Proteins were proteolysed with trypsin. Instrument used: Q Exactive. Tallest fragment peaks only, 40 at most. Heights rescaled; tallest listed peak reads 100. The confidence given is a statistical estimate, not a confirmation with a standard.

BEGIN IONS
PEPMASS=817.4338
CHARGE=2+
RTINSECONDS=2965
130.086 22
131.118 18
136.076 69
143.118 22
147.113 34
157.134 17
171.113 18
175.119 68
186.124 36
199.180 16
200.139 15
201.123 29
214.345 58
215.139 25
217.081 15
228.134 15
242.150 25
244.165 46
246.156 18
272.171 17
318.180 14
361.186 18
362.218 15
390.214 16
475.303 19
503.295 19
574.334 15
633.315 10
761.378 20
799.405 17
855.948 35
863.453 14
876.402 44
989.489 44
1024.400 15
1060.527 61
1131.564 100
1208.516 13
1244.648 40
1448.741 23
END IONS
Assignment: GKGFIAALDQSGGSTPK (confidence 99%)
PTMs: none; Error: +3.6 ppm; Share of listed intensity explained: 51%; Cleavages seen: 10 of 16; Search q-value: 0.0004
Explained peaks:
130.086,y_1-NH3+
147.113,y_1+
186.124,b_2+
244.165,y_2+
318.180,int. GFI
362.218,a_4+
390.214,b_4+
475.303,a_5+
503.295,b_5+
574.334,b_6+
633.315,y_7+
761.378,y_8+
876.402,y_9+
989.489,y_10+
1060.527,y_11+
1131.564,y_12+
1244.648,y_13+
1448.741,y_15+